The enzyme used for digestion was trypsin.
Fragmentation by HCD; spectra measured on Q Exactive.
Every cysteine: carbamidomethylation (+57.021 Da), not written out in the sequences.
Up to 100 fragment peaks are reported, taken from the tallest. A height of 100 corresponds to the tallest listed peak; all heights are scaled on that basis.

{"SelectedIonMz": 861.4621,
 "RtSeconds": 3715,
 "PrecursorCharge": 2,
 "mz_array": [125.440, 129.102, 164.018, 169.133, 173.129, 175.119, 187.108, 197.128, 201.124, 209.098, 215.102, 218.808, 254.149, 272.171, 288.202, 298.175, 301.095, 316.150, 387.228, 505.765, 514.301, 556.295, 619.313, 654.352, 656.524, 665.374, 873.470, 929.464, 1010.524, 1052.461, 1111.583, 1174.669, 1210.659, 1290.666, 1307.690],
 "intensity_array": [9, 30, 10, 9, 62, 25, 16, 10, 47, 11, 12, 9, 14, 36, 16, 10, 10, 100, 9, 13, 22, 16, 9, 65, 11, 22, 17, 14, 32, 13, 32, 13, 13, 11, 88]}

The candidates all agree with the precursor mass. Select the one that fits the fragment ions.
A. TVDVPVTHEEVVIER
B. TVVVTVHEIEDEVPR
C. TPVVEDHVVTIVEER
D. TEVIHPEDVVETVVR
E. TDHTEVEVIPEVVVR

Chosen: A (TVDVPVTHEEVVIER). How many b and y ions match? 11 for A, 3 for B, 2 for C, 1 for D and 1 for E.

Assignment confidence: high, 90%
Fragment ions: 316.150 -> b3; 1307.690 -> y11; 654.352 -> y11++; 173.129 -> a2; 201.124 -> b2; 1010.524 -> y8; 1111.583 -> y9; 175.119 -> y1; 873.470 -> y7; 556.295 -> y9++; 187.108 -> int VD-CO; 1210.659 -> y10; 505.765 -> y8++; 215.102 -> int VD; 1290.666 -> y11-NH3; 298.175 -> int PVT; 197.128 -> int VP; 169.133 -> int VP-CO